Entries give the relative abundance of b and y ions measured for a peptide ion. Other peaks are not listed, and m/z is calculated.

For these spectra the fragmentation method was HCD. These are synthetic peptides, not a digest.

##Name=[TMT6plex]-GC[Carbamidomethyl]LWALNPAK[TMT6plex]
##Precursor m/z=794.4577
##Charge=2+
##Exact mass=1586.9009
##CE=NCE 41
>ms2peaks
287.192[20] [b1]
376.276[100] [y1]
447.222[61] [b2]
447.313[8] [y2]
544.366[85] [y3]
560.306[63] [b3]
658.409[36] [y4]
746.386[63] [b4]
771.493[10] [y5]
817.423[72] [b5]
842.530[17] [y6]
930.507[30] [b6]
1028.609[9] [y7]
1044.550[34] [b7]
1212.640[10] [b9]

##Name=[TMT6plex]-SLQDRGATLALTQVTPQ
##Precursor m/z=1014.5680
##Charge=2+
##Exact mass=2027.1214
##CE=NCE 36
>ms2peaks
147.076[23] [y1]
244.129[100] [y2]
317.202[5] [b1]
345.177[15] [y3]
430.286[3] [b2]
529.793[3] [b8^2+]
558.345[3] [b3]
586.335[8] [b9^2+]
621.854[29] [b10^2+]
673.372[11] [b4]
678.386[30] [y13^2+]
728.920[33] [b12^2+]
792.949[70] [b13^2+]
829.473[3] [b5]
842.483[19] [b14^2+]
893.007[9] [b15^2+]
957.531[1] [b7]
1058.579[1] [b8]
1171.663[3] [b9]
1242.700[6] [b10]
1355.784[7] [b11]
1456.832[4] [b12]
1584.891[4] [b13]
1683.959[1] [b14]
1785.007[1] [b15]

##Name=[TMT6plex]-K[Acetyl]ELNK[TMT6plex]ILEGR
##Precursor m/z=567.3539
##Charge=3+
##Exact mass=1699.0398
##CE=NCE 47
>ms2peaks
175.119[50] [y1]
232.140[100] [y2]
265.163[3] [b2^2+]
361.183[15] [y3]
400.276[49] [b1]
472.808[4] [y6^2+]
474.267[21] [y4]
529.318[58] [b2]
529.830[4] [y7^2+]
557.355[55] [b5^2+]
586.372[8] [y8^2+]
587.351[14] [y5]
613.897[14] [b6^2+]
642.402[20] [b3]
650.893[5] [y9^2+]
670.439[5] [b7^2+]
756.445[20] [b4]
1171.736[2] [y8]
1300.779[4] [y9]